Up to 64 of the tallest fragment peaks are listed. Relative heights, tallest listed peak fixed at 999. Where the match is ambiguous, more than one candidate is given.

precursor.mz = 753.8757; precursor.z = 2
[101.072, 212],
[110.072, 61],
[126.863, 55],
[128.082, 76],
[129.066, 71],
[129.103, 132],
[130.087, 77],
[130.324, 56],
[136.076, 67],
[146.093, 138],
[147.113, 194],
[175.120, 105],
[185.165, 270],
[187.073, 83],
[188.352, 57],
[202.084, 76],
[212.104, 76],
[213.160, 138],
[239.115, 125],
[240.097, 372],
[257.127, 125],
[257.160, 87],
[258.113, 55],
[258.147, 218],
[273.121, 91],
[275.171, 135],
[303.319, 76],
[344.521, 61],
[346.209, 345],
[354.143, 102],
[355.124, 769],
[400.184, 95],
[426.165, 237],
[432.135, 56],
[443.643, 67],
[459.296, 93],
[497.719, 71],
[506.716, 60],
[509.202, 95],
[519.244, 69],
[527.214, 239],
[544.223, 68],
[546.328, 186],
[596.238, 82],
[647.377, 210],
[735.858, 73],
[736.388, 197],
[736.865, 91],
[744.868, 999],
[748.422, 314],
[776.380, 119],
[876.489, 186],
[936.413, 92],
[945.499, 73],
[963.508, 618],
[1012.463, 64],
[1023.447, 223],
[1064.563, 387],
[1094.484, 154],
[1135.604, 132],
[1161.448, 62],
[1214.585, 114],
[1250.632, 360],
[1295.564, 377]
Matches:
1. QQDATSQTTSLAQK, near certain
Mods: none
Elemental formula: C60H103N19O26
Monoisotopic mass: 1505.7322 Da
Precursor mass error: +3.1 ppm
Bond coverage: 12 of 13
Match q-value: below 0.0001
Neutral mass: 1505.737 Da
Stretches of unproven order: none
Ion assignments: 744.87 = parent-H2O++, 355.12 = b3-NH3, 963.51 = y9, 1064.56 = y10, 240.10 = b2-NH3, 1250.63 = y12, 346.21 = y3, 748.42 = y7, 527.21 = b5-NH3, 426.17 = b4-NH3, 258.15 = y2-NH3, 101.07 = a1, 647.38 = y6, 147.11 = y1, 876.49 = y8, 546.33 = y5, 275.17 = y2, 1135.60 = y11, 129.10 = y1-H2O, 239.12 = b2-H2O, 257.13 = b2, 1214.59 = b12-H2O, 354.14 = b3-H2O, 459.30 = y4, 187.07 = internal DA, 130.09 = y1-NH3, 945.50 = y9-H2O

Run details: Digestion was done with trypsin. Frag. method: HCD.